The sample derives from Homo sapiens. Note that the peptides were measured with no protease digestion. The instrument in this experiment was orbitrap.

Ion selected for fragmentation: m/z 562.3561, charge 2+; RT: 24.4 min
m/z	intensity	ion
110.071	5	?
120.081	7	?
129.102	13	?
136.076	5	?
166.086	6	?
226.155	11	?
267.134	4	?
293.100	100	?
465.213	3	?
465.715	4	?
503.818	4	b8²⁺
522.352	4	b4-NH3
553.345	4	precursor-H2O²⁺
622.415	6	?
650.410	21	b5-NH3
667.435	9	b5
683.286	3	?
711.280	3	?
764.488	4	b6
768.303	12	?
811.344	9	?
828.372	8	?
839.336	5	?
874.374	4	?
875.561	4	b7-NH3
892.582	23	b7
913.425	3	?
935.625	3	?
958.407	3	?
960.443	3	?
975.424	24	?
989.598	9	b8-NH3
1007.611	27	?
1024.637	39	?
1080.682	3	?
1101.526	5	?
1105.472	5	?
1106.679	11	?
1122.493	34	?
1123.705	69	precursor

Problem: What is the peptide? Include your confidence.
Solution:
1. RRLLQPKNV (confidence 99%)

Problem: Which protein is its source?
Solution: Tubulin gamma-2 chain (TUBG2, Q9NRH3), residues 295 to 303; number of other genes with the same peptide: 1.

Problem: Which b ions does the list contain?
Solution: b5, b6, b7 and b8.